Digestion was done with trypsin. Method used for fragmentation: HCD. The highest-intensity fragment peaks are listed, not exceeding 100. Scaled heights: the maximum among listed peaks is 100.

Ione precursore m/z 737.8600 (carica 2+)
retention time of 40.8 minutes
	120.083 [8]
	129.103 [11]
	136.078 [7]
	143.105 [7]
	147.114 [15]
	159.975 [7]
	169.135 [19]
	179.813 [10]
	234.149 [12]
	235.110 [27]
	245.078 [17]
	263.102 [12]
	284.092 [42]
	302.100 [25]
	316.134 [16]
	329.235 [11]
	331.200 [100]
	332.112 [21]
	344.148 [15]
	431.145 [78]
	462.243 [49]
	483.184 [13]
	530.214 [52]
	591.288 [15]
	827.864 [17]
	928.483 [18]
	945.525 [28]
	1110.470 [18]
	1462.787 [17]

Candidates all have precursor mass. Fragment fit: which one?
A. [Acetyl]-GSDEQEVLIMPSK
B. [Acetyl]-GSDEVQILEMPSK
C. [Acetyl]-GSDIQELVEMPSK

Option B. A count of matched b and y ions gives 6 for A, 9 for B and 6 for C.

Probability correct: 99%
Explained peaks: y1-H2O 129.103, y1 147.114, y2 234.149, int. DE 245.078, b3-H2O 284.092, b3 302.100, int. MPS 316.134, y3 331.200, int. SDE 332.112, int. DEV 344.148, b4 431.145, y4 462.243, b5 530.214, y5 591.288, y8-NH3 928.483, y8 945.525